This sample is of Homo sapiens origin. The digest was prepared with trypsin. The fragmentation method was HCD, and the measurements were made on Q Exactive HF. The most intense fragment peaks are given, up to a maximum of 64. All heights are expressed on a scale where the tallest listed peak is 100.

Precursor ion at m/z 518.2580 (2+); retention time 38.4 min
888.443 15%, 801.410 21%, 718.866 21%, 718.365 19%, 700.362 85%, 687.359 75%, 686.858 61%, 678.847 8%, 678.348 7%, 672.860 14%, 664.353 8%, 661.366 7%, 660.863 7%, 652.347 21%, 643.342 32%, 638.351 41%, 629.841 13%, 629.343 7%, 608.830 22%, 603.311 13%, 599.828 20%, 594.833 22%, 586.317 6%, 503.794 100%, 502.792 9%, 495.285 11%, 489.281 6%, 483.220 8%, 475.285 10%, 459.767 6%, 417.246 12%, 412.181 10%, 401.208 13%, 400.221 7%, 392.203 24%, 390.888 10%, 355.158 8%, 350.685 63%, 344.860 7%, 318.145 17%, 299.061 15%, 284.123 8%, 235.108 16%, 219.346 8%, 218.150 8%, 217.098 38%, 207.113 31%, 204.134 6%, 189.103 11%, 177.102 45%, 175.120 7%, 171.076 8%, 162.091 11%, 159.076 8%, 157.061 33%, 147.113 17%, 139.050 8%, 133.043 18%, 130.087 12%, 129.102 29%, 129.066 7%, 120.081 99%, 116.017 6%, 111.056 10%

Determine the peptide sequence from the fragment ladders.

The precursor ion (m/z 518.2580, charge 2+) has a neutral mass of 1034.501 Da.

Reading from the C-terminal end, the y series starts at water plus a proton (19.018):
y1 147.113: +128.095 = K
y2 218.150: +71.037 = A
y4 417.246: +199.096 = a gap consistent with A + Q
y5 603.311: +186.065 = E(+57.02)
y6 700.362: +97.051 = P
y7 801.410: +101.048 = T
y8 888.443: +87.033 = S
Subtract the last y ion from the whole peptide (MH+): 147.07 = F

Partial sequence: FSTPE[+57.0215][gap 199.096]AK.

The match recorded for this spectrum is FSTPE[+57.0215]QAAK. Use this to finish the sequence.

QA accounts for the 199.096 gap (calc. 199.096).
The whole peptide comes to 1034.503 Da, against 1034.501 measured.

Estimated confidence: fairly high, 90%
Interpreted peaks:
mz,ion
120.081,imm. F
129.102,y1-H2O
130.087,y1-NH3
147.113,y1
207.113,a2
217.098,b2-H2O
218.150,y2
235.108,b2
318.145,b3-H2O
350.685,y6^2+
392.203,y7-H2O^2+
400.221,y4-NH3
401.208,y7^2+
412.181,int(PE[+57.0215]Q)
417.246,y4
483.220,int(PE[+57.0215]QA)
603.311,y5
700.362,y6
801.410,y7
888.443,y8